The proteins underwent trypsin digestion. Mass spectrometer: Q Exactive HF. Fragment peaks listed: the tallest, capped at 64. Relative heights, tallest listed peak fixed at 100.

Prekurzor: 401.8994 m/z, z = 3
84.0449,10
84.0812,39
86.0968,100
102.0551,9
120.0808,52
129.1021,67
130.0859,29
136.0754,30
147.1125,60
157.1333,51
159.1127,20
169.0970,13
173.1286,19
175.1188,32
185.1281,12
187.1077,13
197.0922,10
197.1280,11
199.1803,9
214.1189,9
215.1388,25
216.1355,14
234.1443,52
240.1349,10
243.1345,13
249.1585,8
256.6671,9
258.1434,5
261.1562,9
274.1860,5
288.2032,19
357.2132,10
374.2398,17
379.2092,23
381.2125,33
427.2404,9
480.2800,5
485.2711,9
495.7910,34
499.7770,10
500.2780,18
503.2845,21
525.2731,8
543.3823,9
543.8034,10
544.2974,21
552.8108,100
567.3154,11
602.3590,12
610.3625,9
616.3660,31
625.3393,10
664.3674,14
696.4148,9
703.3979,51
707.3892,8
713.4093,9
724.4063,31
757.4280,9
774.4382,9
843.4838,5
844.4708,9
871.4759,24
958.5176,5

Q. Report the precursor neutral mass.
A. By the relation M = (m/z − 1.00728) × 3, M is 1202.676 Da.

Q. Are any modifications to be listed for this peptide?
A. No, none.

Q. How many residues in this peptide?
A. Peptide length = 11 residues.

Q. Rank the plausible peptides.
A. VNGRIPSVFSK (confidence 99%)

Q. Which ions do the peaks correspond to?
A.
imm. K-NH3	84.0812
imm. L/I	86.0968
imm. F	120.0808
y1-H2O	129.1021
y1-NH3	130.0859
y1	147.1125
b2-NH3	197.0922
b2	214.1189
y2-H2O	216.1355
y2	234.1443
y3	381.2125
b4	427.2404
y4	480.2800
y9++	495.7910
y10-H2O++	543.8034
y10-NH3++	544.2974
y10++	552.8108
y5	567.3154
y6	664.3674
a7	696.4148
b7-NH3	707.3892
b7	724.4063
Likely also present: VSLELGGK [z=2] - b2 187.1077, y3 261.1562, y4 374.2398, y5 503.2845, y6 616.3660, y7 703.3979